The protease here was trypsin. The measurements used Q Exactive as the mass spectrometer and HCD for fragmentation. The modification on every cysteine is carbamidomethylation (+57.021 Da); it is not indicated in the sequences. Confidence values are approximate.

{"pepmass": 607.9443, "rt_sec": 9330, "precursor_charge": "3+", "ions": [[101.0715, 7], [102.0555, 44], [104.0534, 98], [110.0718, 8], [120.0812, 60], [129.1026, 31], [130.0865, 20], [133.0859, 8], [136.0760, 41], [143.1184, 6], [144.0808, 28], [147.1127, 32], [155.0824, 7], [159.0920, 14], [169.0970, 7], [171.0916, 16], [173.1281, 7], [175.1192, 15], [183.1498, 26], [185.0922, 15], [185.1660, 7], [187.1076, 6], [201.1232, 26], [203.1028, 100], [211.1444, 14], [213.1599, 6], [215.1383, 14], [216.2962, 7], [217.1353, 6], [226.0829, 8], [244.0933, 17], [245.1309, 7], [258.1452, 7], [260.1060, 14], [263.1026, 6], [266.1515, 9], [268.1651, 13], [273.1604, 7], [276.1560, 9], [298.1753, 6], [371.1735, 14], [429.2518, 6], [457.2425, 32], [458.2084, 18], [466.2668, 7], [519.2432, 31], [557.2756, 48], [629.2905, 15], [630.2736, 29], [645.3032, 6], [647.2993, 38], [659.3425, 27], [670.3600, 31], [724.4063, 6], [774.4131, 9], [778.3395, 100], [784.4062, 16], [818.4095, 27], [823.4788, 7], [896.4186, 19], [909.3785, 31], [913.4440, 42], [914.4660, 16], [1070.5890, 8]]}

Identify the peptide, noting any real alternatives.
1) SPICVLNEMMQNEEK, probability 0.99

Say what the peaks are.
101.07 imm. Q | 102.06 imm. E | 104.05 imm. M | 129.10 y1-18 | 130.09 y1-17 | 147.11 y1 | 183.15 internal PI-28 | 185.09 b2 | 185.17 internal VL-28 | 203.10 y3^2 | 211.14 internal PI | 213.16 internal VL | 226.08 internal NE-18 | 244.09 internal NE | 258.15 y2-18 | 260.11 internal CV | 276.16 y2 | 298.18 b3 | 371.17 internal PIC | 458.21 b4 | 519.24 y4 | 557.28 b5 | 629.29 y5-18 | 630.27 y5-17 | 647.30 y5 | 670.36 b6 | 778.34 y6 | 784.41 b7 | 896.42 b8-17 | 909.38 y7 | 913.44 b8

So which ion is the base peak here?
The peak at m/z 778.3395 is the ion y6, which here means the last 6 residues (MQNEEK), charge 1+.

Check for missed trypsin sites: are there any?
None present.

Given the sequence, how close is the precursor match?
Taking 607.9442 as the calculated m/z, the error equals +0.2 ppm.

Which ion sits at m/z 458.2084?
m/z 458.2084 is identified as b4, representing the first 4 residues (SPIC), charge 1+.